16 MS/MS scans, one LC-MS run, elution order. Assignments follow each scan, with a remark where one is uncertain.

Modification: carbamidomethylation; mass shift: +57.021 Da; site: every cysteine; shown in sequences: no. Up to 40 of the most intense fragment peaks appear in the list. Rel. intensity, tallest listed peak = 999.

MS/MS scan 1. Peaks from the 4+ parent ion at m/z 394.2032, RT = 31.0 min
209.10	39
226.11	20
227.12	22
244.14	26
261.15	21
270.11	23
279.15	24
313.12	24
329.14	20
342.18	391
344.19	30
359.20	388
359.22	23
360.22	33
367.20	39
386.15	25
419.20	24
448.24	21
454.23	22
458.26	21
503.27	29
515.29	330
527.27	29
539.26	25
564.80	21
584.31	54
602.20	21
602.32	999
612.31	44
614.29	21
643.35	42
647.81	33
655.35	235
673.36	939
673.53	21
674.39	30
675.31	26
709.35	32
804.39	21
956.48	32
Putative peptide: unassigned

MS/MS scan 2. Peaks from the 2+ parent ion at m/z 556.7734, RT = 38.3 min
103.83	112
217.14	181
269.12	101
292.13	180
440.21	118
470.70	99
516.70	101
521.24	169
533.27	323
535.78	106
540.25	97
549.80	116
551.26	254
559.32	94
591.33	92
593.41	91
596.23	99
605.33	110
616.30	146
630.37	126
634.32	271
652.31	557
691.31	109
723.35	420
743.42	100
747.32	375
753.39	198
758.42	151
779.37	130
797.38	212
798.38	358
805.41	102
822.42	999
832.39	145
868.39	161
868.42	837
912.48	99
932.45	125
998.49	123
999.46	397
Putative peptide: IMAYTETQR
Probability: 0.95
Peak assignments:
* 533.27 = y4
* 634.32 = y5
* 797.38 = y6
* 868.42 = y7
* 999.46 = y8
* 779.37 = y6-18
* 691.31 = b6-18
* 217.14 = a2
Probably co-isolated: YQVATSSAMR, charge 2, m/z 557.27; its peaks: b2 292.13, y5 551.26, y6 652.31, y7 723.35, y8 822.42

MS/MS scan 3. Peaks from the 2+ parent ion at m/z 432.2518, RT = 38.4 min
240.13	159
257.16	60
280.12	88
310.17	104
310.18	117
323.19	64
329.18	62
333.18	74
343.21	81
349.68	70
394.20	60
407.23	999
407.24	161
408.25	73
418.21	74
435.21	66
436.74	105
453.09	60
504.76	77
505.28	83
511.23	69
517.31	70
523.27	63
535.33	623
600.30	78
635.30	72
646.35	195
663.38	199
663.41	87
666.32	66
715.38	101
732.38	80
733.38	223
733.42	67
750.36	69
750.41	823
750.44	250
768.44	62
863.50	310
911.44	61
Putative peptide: SAGIKPYK
Probability: 0.35
Peak assignments:
* 310.18 = y2
* 407.23 = y3
* 535.33 = y4
* 329.18 = b4
* 517.31 = y4-18
* 863.50 = precursor

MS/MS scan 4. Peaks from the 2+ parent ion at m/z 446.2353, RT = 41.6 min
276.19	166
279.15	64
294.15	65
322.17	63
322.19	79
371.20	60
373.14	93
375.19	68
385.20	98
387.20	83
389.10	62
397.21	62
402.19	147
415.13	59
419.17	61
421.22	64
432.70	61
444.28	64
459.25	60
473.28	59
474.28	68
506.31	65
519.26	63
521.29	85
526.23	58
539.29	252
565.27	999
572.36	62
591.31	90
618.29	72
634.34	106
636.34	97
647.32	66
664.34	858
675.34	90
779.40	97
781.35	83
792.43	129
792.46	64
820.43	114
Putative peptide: AGVVFNER
Probability: 0.65
Peak assignments:
* 565.27 = y4
* 664.34 = y5
* 820.43 = y7
* 474.28 = b5
* 647.32 = y5-17

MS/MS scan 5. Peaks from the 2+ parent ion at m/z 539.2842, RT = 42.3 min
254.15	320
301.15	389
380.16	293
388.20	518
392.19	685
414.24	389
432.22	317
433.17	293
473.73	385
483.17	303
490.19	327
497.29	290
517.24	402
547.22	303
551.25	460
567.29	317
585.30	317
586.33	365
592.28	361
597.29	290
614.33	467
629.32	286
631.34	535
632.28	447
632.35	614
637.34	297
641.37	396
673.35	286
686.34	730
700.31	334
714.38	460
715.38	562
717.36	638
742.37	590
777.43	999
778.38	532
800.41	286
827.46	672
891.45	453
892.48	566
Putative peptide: SVLM(ox)NQELK
Probability: 0.75
Peak assignments:
* 631.34 = y5
* 778.38 = y6
* 891.45 = y7
* 614.33 = y5-17
* 714.38 = y6-64
* 827.46 = y7-64

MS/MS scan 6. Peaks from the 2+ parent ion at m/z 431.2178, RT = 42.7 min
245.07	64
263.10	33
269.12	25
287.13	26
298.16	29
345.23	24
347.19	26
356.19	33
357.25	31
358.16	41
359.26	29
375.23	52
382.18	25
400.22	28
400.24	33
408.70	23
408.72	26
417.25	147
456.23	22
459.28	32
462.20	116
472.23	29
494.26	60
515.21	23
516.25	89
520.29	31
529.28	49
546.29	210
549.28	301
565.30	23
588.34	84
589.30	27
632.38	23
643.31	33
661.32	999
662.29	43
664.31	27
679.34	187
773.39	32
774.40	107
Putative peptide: SLDELER
Probability: 0.80
Alternative assignments: SIDELER (0.05)
Mass alone cannot separate the I and L versions.
Peak assignments for the leading candidate:
* 417.25 = y3
* 546.29 = y4
* 661.32 = y5
* 774.40 = y6
* 400.22 = y3-17
* 643.31 = y5-18
* 245.07 = int(DE)
* 358.16 = int(LDE)

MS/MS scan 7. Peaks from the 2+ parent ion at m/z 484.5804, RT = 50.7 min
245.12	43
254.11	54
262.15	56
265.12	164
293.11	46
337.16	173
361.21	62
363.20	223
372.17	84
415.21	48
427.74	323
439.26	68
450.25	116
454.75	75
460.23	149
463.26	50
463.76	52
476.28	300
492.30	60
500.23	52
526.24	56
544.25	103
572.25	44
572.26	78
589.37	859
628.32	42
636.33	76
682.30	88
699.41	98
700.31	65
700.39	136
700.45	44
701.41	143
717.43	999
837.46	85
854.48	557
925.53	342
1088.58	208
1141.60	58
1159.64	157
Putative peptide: unassigned

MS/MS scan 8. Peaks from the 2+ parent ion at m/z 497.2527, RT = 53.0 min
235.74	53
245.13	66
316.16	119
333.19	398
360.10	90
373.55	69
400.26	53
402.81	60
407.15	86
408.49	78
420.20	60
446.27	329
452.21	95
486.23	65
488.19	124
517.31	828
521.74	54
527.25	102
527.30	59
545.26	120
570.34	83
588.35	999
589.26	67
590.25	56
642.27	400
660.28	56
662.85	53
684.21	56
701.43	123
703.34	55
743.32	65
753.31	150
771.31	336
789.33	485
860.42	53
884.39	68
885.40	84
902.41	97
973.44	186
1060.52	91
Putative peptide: not identified

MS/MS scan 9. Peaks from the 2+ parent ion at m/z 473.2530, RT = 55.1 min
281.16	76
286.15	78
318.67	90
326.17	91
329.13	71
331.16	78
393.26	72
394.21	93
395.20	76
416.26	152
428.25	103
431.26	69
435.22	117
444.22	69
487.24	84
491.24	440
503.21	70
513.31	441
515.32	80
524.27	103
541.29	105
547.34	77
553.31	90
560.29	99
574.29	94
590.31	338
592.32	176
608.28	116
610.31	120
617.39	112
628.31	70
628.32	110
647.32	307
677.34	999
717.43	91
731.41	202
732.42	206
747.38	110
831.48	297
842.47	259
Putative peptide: unassigned

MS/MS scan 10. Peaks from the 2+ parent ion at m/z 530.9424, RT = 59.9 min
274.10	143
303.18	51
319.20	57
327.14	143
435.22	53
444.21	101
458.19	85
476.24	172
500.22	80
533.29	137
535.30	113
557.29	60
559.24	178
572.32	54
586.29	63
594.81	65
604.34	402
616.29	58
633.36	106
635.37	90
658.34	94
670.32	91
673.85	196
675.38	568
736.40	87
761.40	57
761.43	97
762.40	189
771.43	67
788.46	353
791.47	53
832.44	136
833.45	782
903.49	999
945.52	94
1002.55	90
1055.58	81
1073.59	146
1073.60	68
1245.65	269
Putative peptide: no peptide assigned

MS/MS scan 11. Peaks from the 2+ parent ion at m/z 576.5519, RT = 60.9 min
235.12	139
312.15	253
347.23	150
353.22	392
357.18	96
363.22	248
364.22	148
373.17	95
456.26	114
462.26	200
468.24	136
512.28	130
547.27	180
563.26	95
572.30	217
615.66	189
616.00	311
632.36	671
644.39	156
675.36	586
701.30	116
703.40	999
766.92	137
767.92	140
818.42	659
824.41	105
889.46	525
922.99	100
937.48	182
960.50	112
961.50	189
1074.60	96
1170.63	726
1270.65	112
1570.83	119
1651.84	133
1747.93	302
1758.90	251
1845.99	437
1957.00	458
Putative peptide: unassigned

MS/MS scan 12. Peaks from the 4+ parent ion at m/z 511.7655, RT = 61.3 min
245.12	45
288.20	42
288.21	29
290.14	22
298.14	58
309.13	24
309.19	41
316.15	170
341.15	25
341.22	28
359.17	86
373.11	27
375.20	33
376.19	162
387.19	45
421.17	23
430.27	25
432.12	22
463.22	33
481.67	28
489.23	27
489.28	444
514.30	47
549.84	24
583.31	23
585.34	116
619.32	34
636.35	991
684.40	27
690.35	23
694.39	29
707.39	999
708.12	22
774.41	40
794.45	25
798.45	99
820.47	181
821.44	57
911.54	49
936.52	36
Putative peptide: not identified
A peptide near this m/z would explain some peaks: SDLAFLNSR, charge 2, m/z 511.77; its peaks: b3 316.15, y3 376.19, b4 387.19, y4 489.28, y5 636.35, y6 707.39, y7 820.47

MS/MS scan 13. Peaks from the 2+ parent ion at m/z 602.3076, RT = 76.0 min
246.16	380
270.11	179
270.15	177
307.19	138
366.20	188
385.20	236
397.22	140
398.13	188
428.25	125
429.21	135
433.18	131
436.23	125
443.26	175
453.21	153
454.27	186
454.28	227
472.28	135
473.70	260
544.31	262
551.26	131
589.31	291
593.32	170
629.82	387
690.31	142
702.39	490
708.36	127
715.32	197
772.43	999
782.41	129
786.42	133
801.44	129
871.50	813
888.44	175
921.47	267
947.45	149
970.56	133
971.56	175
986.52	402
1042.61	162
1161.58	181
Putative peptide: FAPWIEVDAR
Probability: 0.70
Peak assignments:
* 246.16 = y2
* 589.31 = y5
* 702.39 = y6
* 888.44 = y7

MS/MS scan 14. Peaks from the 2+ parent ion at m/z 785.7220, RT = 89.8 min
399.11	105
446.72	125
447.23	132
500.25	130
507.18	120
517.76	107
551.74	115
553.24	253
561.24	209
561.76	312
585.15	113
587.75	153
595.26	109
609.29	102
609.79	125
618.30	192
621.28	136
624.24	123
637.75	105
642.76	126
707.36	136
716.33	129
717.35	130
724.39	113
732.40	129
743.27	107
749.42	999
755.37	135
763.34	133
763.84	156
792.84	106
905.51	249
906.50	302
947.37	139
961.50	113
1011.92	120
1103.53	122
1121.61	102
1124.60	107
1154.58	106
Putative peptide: not identified

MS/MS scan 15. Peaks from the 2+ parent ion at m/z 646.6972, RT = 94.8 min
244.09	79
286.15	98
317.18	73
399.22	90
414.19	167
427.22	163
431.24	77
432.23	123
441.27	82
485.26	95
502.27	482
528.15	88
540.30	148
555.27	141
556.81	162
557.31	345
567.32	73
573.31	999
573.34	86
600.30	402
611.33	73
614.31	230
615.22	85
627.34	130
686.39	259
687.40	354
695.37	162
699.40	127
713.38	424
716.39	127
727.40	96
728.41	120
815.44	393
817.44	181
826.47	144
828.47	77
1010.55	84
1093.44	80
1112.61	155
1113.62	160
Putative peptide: no reliable match

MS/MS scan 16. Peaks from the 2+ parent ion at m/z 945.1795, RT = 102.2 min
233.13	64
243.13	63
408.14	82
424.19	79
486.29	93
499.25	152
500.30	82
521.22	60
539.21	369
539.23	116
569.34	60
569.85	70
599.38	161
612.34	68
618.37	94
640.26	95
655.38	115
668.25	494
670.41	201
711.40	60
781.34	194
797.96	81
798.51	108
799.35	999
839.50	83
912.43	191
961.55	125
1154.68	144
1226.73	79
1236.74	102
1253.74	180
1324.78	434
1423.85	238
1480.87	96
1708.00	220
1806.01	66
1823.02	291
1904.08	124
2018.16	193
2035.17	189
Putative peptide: unidentified

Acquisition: The analysed material came from Schizosaccharomyces pombe 927. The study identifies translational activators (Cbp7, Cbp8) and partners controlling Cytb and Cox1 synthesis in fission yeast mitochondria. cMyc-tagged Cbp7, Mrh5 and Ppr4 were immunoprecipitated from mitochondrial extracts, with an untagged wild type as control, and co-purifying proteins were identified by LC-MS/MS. The digestion used trypsin. Data were collected on timsTOF Pro.